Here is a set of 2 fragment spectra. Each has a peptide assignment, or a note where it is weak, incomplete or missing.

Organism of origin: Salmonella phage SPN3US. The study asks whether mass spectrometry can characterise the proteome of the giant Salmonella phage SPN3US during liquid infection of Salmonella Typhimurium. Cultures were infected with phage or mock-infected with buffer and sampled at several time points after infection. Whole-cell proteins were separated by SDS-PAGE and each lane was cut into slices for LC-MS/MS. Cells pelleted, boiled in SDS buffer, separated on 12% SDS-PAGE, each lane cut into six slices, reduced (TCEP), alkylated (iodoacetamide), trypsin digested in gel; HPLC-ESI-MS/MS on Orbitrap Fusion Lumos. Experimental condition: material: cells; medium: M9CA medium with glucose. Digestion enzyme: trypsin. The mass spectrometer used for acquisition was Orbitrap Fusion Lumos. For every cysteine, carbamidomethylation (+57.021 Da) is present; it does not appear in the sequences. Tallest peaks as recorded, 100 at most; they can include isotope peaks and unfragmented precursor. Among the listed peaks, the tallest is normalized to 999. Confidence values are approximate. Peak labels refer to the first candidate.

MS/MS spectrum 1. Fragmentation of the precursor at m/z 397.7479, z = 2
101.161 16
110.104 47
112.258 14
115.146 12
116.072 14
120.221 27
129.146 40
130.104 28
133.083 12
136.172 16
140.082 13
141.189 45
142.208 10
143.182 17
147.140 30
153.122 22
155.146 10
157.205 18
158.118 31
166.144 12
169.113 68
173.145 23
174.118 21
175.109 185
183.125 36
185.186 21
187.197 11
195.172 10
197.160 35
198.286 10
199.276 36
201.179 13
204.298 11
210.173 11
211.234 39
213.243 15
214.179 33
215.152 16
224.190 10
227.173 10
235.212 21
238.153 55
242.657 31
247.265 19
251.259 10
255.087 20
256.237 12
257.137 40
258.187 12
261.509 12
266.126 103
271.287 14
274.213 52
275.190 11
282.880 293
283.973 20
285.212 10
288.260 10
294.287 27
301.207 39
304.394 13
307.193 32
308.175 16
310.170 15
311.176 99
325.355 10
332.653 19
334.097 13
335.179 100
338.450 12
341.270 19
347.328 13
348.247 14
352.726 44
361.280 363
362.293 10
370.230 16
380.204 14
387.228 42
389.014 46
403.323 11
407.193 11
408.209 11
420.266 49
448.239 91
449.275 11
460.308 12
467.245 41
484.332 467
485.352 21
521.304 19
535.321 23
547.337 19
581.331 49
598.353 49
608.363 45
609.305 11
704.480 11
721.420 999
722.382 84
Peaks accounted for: -
Likeliest peptide: unassigned

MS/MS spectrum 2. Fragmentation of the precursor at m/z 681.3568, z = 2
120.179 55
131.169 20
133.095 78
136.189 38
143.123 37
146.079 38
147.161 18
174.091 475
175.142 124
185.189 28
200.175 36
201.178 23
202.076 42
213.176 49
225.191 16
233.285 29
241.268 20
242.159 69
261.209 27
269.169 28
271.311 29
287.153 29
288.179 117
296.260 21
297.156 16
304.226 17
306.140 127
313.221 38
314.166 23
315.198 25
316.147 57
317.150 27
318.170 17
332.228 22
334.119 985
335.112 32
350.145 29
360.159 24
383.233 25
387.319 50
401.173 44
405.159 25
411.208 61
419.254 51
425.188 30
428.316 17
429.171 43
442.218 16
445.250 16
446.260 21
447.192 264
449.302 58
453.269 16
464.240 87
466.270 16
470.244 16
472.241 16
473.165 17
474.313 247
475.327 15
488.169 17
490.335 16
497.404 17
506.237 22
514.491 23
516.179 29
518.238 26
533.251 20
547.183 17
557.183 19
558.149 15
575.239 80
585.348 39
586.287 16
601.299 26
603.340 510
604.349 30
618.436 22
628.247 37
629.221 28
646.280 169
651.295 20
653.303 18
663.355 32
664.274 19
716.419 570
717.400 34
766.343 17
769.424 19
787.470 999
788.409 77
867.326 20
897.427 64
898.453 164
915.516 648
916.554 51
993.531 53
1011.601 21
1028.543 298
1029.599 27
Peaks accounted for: internal AIE (314.166), internal ESV (316.147), internal ESV 13C (317.150), b3-H2O (429.171), b3 (447.192), y4 (474.313), b4 (575.239), y5-H2O (585.348), y5 (603.340), y5 13C (604.349), b5-H2O (628.247), b5 (646.280), y6 (716.419), y7-H2O (769.424), y7 (787.470), y8 (915.516), y9-NH3 (1011.601)
Likeliest peptide: DW[Dioxidation]LQAIESVIR (85%)
Theoretical neutral mass: 1360.6987 Da